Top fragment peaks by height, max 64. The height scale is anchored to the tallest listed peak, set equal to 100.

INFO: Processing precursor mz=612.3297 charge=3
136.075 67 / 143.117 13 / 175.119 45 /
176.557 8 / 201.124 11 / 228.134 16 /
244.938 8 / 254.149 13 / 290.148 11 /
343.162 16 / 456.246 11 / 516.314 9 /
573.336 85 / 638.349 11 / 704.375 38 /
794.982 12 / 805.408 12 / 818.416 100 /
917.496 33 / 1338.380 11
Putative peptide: VQDLISYVVNMGLIDR
P(correct): 99%
Other candidates: -
PTMs: none; Cleavages seen: 10 of 15; From protein: S phase cyclin A-associated protein in the ER (Scaper, F8VQ70); Location: 1098-1113; Organism: Mus musculus; Measured neutral mass: 1833.967 Da
Matched peaks:
y7	818.416
y5	573.336
immonium Y	136.075
y1	175.119
y6	704.375
y8	917.496
b2	228.134
b3	343.162
internal IS	201.124
y2	290.148
b4	456.246
b6-18	638.349
y4	516.314

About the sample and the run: This sample is of Mus musculus origin. Conditions of this sample: material: brain. Digest: trypsin. Source instrument: Q Exactive.